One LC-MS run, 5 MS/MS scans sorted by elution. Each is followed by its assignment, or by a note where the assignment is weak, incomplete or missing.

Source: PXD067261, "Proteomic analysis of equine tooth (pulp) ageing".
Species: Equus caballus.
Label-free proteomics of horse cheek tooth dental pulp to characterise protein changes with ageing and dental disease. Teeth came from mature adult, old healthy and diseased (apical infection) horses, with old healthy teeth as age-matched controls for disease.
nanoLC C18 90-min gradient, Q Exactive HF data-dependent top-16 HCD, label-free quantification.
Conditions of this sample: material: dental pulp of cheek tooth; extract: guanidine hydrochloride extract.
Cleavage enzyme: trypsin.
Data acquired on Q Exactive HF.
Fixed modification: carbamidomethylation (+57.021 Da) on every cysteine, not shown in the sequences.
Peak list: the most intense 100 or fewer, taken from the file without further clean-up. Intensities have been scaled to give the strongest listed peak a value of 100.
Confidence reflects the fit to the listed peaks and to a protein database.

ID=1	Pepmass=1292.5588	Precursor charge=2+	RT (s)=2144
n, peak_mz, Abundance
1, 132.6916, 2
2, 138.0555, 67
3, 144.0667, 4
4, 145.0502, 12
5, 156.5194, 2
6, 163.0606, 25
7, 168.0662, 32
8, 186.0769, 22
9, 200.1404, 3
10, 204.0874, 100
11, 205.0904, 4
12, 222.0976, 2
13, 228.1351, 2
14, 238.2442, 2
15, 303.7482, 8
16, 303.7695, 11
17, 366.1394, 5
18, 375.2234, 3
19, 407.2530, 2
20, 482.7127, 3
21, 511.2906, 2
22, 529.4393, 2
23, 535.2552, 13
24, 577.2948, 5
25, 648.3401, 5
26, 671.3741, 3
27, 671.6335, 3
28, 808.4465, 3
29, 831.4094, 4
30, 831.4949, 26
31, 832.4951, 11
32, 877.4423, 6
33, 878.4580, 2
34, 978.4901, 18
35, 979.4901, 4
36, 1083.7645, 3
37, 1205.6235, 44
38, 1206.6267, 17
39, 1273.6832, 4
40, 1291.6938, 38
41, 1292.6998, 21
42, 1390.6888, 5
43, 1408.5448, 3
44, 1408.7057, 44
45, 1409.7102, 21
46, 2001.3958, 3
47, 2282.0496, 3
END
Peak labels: 138.0555 HexNAc fragment oxonium, 144.0667 HexNAc fragment oxonium, 168.0662 HexNAc-2H2O oxonium, 186.0769 HexNAc-H2O oxonium, 200.1404 a2+, 204.0874 HexNAc oxonium, 205.0904 HexNAc oxonium M+1, 228.1351 b2+, 366.1394 HexHexNAc oxonium, 375.2234 y3+, 535.2552 y4+, 648.3401 y5+, 671.3741 b6+, 831.4094 b7+, 877.4423 y7+, 978.4901 y8+, 979.4901 y8+ M+1, 1205.6235 Y0+, 1206.6267 Y0+ M+1, 1408.7057 Y1+, 1409.7102 Y1+ M+1
Match: N(HexNAc2Hex6)ITTQICIDK (prob. 0.90)

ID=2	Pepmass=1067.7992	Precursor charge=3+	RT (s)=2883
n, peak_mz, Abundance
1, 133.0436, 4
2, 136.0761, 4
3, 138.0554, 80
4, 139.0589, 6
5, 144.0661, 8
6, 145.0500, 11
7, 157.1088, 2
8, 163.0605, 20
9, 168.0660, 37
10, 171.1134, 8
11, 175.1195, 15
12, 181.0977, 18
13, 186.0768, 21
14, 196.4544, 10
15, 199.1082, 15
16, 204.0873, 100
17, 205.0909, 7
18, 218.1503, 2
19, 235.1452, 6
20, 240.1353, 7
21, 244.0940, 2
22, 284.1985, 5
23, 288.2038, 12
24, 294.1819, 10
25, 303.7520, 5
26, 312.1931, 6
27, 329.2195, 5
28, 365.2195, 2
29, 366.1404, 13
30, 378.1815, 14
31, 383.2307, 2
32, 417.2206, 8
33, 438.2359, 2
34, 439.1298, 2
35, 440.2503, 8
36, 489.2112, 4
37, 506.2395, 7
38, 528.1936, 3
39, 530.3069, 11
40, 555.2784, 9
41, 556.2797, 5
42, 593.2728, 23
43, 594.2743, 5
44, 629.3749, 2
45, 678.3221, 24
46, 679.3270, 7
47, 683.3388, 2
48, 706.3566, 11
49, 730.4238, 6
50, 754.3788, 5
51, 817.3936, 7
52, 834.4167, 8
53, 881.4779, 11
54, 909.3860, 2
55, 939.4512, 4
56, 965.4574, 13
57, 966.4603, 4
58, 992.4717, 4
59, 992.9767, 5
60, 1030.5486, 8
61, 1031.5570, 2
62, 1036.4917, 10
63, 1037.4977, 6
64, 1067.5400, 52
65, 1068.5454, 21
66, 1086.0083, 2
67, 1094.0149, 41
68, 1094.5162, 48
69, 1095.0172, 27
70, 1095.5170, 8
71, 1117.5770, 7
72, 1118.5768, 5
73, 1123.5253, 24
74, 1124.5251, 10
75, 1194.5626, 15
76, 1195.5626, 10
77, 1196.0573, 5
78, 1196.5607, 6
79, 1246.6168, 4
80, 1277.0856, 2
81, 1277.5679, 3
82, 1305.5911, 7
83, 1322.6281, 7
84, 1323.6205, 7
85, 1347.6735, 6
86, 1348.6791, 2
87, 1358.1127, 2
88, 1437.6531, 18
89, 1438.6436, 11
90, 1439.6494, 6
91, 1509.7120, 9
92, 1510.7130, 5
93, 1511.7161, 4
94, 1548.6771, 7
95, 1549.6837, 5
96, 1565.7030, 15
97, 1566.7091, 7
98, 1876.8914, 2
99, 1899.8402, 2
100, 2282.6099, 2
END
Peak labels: 133.0436 immonium C(cam), 138.0554 HexNAc fragment oxonium, 139.0589 HexNAc fragment oxonium M+1, 144.0661 HexNAc fragment oxonium, 157.1088 y1-H2O+, 168.0660 HexNAc-2H2O oxonium, 175.1195 y1+, 186.0768 HexNAc-H2O oxonium, 204.0873 HexNAc oxonium, 205.0909 HexNAc oxonium M+1, 288.2038 y2+, 366.1404 HexHexNAc oxonium, 528.1936 Hex2HexNAc oxonium, 678.3221 b6+, 679.3270 b6+ M+1, 909.3860 b8+, 992.4717 Y0++, 992.9767 Y0++ M+1, 1094.0149 Y1++, 1094.5162 Y1++ M+1, 1095.0172 Y1++ M+2, 1095.5170 Y1++ M+3
Match: RGTFTDCALAN(HexNAc2Hex5)MTQEIR selected as M+1 (prob. 0.90)

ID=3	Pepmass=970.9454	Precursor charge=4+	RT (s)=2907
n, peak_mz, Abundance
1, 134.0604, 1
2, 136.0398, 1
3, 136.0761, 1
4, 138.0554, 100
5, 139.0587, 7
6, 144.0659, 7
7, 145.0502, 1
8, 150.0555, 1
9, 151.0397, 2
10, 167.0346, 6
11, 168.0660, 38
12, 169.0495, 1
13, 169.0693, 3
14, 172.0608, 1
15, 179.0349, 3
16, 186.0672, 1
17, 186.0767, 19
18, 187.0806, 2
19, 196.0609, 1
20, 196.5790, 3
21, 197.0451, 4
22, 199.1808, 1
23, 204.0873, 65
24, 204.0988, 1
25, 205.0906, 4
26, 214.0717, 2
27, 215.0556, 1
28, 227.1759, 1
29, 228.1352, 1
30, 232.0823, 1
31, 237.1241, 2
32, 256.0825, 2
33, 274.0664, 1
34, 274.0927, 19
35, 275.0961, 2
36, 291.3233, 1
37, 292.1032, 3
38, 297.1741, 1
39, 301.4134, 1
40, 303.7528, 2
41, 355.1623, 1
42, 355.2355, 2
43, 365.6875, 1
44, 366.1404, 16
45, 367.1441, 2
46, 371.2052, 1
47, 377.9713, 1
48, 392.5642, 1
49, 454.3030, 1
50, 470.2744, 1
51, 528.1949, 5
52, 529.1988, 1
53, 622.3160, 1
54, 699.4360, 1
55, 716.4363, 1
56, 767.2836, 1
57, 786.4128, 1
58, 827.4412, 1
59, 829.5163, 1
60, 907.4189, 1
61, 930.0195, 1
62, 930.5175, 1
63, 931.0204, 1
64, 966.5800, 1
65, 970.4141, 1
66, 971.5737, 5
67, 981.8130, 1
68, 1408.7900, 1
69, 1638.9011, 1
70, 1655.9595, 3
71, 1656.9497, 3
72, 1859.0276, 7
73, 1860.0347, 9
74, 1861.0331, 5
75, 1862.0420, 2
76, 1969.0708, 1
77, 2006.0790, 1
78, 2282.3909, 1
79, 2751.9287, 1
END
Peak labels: none made
Match: unassigned

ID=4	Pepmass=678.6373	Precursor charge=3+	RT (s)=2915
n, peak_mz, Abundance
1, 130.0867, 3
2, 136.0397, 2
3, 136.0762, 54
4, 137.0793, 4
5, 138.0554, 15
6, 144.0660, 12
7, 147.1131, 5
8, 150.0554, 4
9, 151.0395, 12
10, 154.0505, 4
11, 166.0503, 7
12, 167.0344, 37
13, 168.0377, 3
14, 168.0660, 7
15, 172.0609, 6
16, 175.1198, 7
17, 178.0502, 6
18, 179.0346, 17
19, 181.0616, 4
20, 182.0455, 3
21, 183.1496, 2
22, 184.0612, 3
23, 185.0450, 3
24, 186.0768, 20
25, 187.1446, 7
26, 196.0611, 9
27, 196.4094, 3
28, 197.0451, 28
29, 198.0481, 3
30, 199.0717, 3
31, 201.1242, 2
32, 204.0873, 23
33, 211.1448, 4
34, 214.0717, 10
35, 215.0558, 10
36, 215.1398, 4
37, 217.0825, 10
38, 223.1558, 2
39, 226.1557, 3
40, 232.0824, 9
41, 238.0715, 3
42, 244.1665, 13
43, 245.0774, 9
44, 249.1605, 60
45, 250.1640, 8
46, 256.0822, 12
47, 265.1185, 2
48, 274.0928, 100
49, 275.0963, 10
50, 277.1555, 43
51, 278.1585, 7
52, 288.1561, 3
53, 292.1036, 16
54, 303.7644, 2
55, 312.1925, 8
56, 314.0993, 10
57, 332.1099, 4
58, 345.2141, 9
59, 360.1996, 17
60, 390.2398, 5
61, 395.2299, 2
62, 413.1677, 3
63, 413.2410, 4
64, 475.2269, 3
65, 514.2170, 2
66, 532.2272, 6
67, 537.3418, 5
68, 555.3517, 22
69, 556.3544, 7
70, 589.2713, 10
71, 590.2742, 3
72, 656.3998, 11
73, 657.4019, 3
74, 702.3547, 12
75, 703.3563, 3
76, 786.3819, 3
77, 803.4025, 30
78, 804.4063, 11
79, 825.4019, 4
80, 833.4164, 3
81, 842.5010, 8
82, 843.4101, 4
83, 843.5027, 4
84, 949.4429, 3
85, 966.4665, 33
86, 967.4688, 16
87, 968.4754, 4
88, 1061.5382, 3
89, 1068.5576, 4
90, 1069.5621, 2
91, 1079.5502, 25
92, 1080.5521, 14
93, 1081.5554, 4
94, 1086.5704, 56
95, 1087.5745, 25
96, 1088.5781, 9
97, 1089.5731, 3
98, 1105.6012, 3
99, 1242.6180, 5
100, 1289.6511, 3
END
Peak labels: 130.0867 y1-NH3+, 138.0554 HexNAc fragment oxonium, 144.0660 HexNAc fragment oxonium, 147.1131 y1+, 168.0660 HexNAc-2H2O oxonium, 186.0768 HexNAc-H2O oxonium, 204.0873 HexNAc oxonium, 217.0825 a2+, 226.1557 y2-H2O+, 244.1665 y2+, 245.0774 b2+, 274.0928 NeuAc-H2O oxonium, 275.0963 NeuAc-H2O oxonium M+1, 288.1561 internal SVT, 292.1036 NeuAc oxonium, 312.1925 internal TPL, 314.0993 b3-H2O+, 332.1099 b3+, 345.2141 y3+, 413.1677 b4-H2O+, 413.2410 y8-NH3++, 514.2170 b5-H2O+, 532.2272 b5+, 537.3418 y5-H2O+, 555.3517 y5+, 556.3544 y5+ M+1, 656.3998 y6+, 657.4019 y6+ M+1, 825.4019 b8-H2O+, 842.5010 y8+, 843.4101 b8+, 843.5027 y8+ M+1, 1086.5704 Y0+, 1087.5745 Y0+ M+1, 1088.5781 Y0+ M+2, 1089.5731 Y0+ M+3, 1289.6511 Y1+
Match: DESVTPLTPK with O-linked sugar of composition HexNAc1Hex1NeuAc2 (+947.323 Da); the site is not settled (prob. 0.90)

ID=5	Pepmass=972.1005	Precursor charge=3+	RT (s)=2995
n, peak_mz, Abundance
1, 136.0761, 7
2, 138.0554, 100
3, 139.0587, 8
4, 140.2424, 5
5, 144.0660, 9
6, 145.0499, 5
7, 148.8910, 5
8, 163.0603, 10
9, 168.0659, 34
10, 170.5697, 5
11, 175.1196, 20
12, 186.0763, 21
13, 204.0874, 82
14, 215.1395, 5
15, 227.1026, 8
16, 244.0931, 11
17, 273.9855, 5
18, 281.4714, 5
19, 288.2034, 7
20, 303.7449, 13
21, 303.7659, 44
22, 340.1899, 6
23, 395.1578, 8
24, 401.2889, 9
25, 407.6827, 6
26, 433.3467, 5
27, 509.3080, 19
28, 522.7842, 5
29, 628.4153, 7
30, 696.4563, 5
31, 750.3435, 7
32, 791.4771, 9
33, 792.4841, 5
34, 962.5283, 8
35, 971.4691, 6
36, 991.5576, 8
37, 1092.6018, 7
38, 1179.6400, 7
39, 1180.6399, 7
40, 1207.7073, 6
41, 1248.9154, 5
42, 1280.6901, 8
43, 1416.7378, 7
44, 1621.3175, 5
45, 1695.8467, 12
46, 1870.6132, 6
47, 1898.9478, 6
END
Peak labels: 136.0761 immonium Y, 138.0554 HexNAc fragment oxonium, 139.0587 HexNAc fragment oxonium M+1, 144.0660 HexNAc fragment oxonium, 168.0659 HexNAc-2H2O oxonium, 175.1196 y1+, 186.0763 HexNAc-H2O oxonium, 204.0874 HexNAc oxonium, 244.0931 internal NE, 288.2034 y2+, 401.2889 y3+, 628.4153 y5+, 791.4771 y6+, 792.4841 y6+ M+1, 991.5576 y8+, 1092.6018 y9+, 1179.6400 y10+, 1180.6399 y10+ M+1, 1280.6901 y11+, 1695.8467 Y0+, 1898.9478 Y1+
Match: TAN(HexNAc2Hex5)ETSTEAYNLLLR selected as M+2 (prob. 0.90)